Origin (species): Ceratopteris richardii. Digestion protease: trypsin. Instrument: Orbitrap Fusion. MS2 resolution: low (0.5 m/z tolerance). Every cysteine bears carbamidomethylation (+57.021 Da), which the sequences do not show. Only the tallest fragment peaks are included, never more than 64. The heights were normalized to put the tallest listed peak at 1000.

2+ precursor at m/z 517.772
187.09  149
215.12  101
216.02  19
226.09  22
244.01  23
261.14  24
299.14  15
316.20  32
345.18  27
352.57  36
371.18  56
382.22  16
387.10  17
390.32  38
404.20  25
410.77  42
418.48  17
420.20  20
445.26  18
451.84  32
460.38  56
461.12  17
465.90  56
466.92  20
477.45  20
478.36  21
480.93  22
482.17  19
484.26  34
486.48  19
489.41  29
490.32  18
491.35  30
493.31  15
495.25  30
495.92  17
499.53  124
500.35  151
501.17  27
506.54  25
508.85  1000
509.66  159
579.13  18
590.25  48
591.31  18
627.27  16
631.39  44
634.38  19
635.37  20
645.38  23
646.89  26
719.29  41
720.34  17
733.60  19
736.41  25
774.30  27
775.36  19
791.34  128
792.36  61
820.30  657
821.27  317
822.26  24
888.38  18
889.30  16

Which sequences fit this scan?
TITETVENK (99%)

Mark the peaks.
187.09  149 [a2]
215.12  101 [b2]
216.02  19 [unknown]
226.09  22 [unknown]
244.01  23 [unknown]
261.14  24 [y2]
299.14  15 [unknown]
316.20  32 [b3]
345.18  27 [unknown]
352.57  36 [unknown]
371.18  56 [unknown]
382.22  16 [unknown]
387.10  17 [unknown]
390.32  38 [y3]
404.20  25 [unknown]
410.77  42 [y7++]
418.48  17 [unknown]
420.20  20 [unknown]
445.26  18 [unknown]
451.84  32 [unknown]
460.38  56 [unknown]
461.12  17 [unknown]
465.90  56 [unknown]
466.92  20 [unknown]
477.45  20 [unknown]
478.36  21 [unknown]
480.93  22 [unknown]
482.17  19 [unknown]
484.26  34 [unknown]
486.48  19 [unknown]
489.41  29 [unknown]
490.32  18 [unknown]
491.35  30 [unknown]
493.31  15 [unknown]
495.25  30 [unknown]
495.92  17 [unknown]
499.53  124 [unknown]
500.35  151 [unknown]
501.17  27 [unknown]
506.54  25 [unknown]
508.85  1000 [p-H2O++]
509.66  159 [unknown]
579.13  18 [unknown]
590.25  48 [y5]
591.31  18 [y5 M+1]
627.27  16 [unknown]
631.39  44 [unknown]
634.38  19 [unknown]
635.37  20 [unknown]
645.38  23 [b6]
646.89  26 [unknown]
719.29  41 [y6]
720.34  17 [y6 M+1]
733.60  19 [unknown]
736.41  25 [unknown]
774.30  27 [b7]
775.36  19 [unknown]
791.34  128 [unknown]
792.36  61 [unknown]
820.30  657 [y7]
821.27  317 [y7 M+1]
822.26  24 [unknown]
888.38  18 [unknown]
889.30  16 [unknown]

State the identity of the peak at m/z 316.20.
mz=316.20; ion=b3; description=the first 3 residues (TIT), charge 1+

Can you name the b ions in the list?
b2, b3, b6 and b7.

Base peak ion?
The signal at m/z 508.85 corresponds to p-H2O++, namely the whole peptide after loss of water.